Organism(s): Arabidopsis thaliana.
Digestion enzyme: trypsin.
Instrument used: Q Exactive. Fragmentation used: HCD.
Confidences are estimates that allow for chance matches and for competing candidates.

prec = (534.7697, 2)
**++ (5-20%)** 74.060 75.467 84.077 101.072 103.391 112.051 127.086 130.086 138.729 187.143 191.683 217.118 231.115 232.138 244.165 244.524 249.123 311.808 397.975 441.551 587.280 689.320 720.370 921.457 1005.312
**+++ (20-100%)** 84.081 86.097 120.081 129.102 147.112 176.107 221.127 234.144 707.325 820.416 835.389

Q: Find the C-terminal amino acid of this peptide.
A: K, that is, lysine.

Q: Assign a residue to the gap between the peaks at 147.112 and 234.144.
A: A difference of 87.032 is observed; it matches serine (S), residue mass 87.032.

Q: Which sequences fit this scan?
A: {"FTISRDDSK": "85%", "FTLSRDDSK": "15%"}
The sequence fits with Ile and with Leu.

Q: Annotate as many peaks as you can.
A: 147.112 (y1+) | 234.144 (y2+) | 707.325 (y6+) | 820.416 (y7+) | 921.457 (y8+) | 249.123 (b2+) | 720.370 (b6+) | 835.389 (b7+) | 129.102 (y1-H2O+) | 130.086 (y1-NH3+) | 217.118 (y2-NH3+) | 689.320 (y6-H2O+) | 231.115 (b2-H2O+) | 221.127 (a2+) | 74.060 (immonium T) | 84.081 (immonium K-NH3) | 86.097 (immonium L/I) | 120.081 (immonium F)

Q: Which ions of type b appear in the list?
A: b2, b6 and b7.